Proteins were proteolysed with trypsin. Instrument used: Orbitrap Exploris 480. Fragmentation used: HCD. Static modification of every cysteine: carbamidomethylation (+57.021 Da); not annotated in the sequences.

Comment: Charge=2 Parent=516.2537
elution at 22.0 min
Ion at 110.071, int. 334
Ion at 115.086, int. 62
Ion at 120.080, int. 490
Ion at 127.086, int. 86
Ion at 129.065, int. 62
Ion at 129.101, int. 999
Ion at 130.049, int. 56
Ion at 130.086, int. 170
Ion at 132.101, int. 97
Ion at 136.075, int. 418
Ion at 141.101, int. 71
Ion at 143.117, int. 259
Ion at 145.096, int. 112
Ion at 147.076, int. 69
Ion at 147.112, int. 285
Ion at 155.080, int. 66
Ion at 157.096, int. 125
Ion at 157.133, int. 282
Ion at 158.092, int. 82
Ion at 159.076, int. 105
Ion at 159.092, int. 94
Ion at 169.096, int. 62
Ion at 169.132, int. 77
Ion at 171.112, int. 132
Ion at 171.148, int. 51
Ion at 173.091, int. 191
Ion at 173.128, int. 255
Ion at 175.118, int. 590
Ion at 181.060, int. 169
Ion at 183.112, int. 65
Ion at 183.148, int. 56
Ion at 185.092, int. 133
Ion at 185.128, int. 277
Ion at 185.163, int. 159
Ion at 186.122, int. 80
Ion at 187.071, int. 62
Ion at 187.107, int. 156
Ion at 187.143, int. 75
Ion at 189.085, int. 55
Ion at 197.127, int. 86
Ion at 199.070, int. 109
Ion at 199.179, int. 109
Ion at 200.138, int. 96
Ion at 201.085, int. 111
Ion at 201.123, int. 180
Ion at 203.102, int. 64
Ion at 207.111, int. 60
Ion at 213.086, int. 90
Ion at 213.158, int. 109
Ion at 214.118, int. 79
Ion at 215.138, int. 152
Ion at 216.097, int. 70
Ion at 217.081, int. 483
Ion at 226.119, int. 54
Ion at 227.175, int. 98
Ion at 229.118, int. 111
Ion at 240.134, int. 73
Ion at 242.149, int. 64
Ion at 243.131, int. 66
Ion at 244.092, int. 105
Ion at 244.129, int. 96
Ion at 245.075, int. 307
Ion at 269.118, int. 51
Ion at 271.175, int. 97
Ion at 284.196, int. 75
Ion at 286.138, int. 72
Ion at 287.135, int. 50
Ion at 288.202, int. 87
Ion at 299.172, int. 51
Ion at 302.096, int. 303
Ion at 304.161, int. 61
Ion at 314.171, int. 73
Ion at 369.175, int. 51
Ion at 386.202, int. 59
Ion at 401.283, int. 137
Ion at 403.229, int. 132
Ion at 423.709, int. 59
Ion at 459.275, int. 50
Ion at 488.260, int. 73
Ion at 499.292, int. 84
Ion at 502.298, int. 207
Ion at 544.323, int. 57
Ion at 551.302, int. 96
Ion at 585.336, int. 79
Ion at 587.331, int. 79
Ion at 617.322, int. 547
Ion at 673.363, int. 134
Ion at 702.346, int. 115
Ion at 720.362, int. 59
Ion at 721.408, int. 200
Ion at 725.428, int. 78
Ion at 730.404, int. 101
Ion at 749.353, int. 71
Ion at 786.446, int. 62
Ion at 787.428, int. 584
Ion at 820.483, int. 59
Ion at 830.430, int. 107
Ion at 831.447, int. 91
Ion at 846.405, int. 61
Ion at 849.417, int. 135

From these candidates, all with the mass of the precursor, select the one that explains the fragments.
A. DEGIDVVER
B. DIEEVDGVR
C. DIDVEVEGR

A, which is DEGIDVVER.

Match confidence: high
Assigned peaks: 175.118 is y1, 304.161 is y2, 403.229 is y3, 502.298 is y4, 617.322 is y5, 730.404 is y6, 787.428 is y7, 245.075 is b2, 302.096 is b3, 158.092 is y1-NH3, 287.135 is y2-NH3, 386.202 is y3-NH3, 217.081 is a2, 286.138 is internal-GID, 314.171 is internal-DVV